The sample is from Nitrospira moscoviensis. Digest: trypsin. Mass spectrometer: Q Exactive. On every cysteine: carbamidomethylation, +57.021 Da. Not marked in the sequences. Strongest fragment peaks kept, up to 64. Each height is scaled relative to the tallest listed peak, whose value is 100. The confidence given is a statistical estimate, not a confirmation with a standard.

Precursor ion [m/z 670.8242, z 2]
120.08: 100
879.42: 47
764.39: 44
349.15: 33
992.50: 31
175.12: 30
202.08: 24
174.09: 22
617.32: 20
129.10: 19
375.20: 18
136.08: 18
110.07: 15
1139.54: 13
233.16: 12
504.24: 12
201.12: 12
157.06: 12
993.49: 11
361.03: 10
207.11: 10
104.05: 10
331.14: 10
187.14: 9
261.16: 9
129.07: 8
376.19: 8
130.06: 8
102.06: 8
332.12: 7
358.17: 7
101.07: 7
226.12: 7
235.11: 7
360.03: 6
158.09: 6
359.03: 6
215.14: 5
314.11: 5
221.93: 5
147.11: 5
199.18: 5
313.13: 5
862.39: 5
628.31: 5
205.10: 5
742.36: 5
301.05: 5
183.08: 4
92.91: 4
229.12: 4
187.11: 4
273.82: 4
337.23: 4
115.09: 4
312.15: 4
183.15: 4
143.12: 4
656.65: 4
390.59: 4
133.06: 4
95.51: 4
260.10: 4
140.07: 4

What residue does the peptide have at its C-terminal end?
Arginine, written R.

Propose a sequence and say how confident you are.
NSFLDFLEAER, 0.99

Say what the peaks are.
120.08 imm F | 879.42 y7 | 764.39 y6 | 349.15 b3 | 992.50 y8 | 175.12 y1 | 202.08 b2 | 174.09 a2 | 617.32 y5 | 375.20 y3 | 233.16 internal FL-CO | 504.24 y4 | 201.12 internal LD-CO | 207.11 internal SF-CO | 331.14 b3-H2O | 261.16 internal FL | 376.19 internal FLD | 102.06 imm E | 332.12 b3-NH3 | 358.17 y3-NH3 | 235.11 internal SF | 158.09 y1-NH3 | 862.39 y7-NH3 | 229.12 internal LD

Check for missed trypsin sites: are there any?
Missed cleavages: none.

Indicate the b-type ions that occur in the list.
b2 and b3.